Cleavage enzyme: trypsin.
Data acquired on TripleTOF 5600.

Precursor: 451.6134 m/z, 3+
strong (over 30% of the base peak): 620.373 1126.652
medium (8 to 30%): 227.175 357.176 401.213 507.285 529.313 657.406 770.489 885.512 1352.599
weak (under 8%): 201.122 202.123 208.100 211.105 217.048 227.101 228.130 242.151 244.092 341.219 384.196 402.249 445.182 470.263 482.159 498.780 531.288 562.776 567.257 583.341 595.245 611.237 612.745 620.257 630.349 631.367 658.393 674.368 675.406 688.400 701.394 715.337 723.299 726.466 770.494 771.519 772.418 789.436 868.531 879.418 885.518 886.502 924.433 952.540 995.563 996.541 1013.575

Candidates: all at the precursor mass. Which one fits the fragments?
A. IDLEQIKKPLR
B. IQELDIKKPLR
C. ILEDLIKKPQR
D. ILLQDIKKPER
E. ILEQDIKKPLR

D
Count of matched b and y ions: 1 for A, 2 for B, 3 for C, 11 for D and 3 for E.

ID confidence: high, 99%
Identified fragments: 227.10 is internal PE | 227.18 is b2 | 242.15 is internal LQ | 244.09 is internal QD | 357.18 is internal LQD | 401.21 is y3 | 470.26 is internal LLQD | 498.78 is y8-NH3^2 | 507.29 is y8^2 | 529.31 is y4 | 583.34 is b5 | 620.37 is y10^2 | 657.41 is y5 | 770.49 is y6 | 885.52 is y7 | 995.56 is y8-H2O | 996.54 is y8-NH3 | 1013.58 is y8 | 1126.65 is y9